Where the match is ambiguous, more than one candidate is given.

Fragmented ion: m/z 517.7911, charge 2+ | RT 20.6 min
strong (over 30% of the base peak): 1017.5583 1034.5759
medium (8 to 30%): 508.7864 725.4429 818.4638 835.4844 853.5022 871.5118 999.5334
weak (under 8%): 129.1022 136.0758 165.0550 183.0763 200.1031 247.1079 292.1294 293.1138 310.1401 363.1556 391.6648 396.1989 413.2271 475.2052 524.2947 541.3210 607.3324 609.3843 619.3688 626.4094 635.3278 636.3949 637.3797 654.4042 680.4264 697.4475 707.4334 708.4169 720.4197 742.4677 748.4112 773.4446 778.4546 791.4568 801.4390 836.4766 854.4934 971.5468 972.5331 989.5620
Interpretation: QQRKIAQY, near certain, 99%
Mods: none | Monoisotopic mass: 1033.5669 Da | Precursor error: +0.7 ppm | Cleavages seen: 6 of 7 | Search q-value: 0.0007 | Protein match: 1-phosphatidylinositol 4,5-bisphosphate phosphodiesterase eta-1 (PLCH1, Q4KWH8) | Order taken from the database: none
Fragment ions:
136.0758: immonium Y
292.1294: y(2)-H2O
293.1138: y(2)-NH3
310.1401: y(2)
396.1989: b(3)-NH3
413.2271: b(3)
508.7864: prec-H2O^2
524.2947: b(4)-NH3
541.3210: b(4)
626.4094: a(5)
636.3949: b(5)-H2O
637.3797: b(5)-NH3
654.4042: b(5)
697.4475: a(6)
707.4334: b(6)-H2O
708.4169: b(6)-NH3
725.4429: b(6)
778.4546: y(6)
835.4844: b(7)-H2O
836.4766: b(7)-NH3
853.5022: b(7)
1034.5759: prec

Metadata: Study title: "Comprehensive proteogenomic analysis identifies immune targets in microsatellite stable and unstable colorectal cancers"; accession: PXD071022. The sample was taken from Homo sapiens. Experimental condition: material: primary tumor tissue (colon); clinical group: colorectal adenocarcinoma; extract: HLA class I peptides (W6/32 immunoprecipitation). Protease digestion: not performed. Acquisition instrument: Orbitrap Ascend.